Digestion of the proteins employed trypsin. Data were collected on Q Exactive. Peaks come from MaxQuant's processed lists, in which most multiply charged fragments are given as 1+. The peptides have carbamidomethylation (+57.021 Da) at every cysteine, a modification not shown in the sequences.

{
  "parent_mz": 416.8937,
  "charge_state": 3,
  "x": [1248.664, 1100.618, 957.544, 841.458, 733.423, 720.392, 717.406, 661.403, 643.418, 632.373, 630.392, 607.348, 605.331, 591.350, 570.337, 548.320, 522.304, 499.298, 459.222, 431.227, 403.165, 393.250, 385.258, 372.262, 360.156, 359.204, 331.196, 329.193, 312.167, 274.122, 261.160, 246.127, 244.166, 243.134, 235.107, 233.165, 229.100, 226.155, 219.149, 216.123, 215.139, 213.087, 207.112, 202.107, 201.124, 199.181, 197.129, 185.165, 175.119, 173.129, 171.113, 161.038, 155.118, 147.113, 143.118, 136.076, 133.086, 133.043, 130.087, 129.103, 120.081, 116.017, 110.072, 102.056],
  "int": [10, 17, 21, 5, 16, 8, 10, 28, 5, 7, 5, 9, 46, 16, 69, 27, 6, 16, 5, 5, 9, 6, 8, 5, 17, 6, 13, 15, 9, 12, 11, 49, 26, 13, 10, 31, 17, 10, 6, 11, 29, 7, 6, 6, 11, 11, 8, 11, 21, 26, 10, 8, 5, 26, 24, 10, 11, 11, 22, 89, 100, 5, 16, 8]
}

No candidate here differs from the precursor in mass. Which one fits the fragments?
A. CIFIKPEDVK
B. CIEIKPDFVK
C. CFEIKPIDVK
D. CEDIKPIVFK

CIEIKPDFVK (B). Counting the matched b and y ions gives 2 for A, 7 for B, 1 for C and 3 for D.

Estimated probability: 99%
Labelled peaks: E immonium = 102.056, F immonium = 120.081, y1-18 = 129.103, y1-17 = 130.087, a1 = 133.043, y1 = 147.113, y3^2+ = 197.129, a2 = 246.127, b2 = 274.122, internal-PDF = 360.156, y3 = 393.250, b3 = 403.165, internal-PDFV = 459.222, y5 = 605.331, y6 = 733.423, y8-18 = 957.544, parent = 1248.664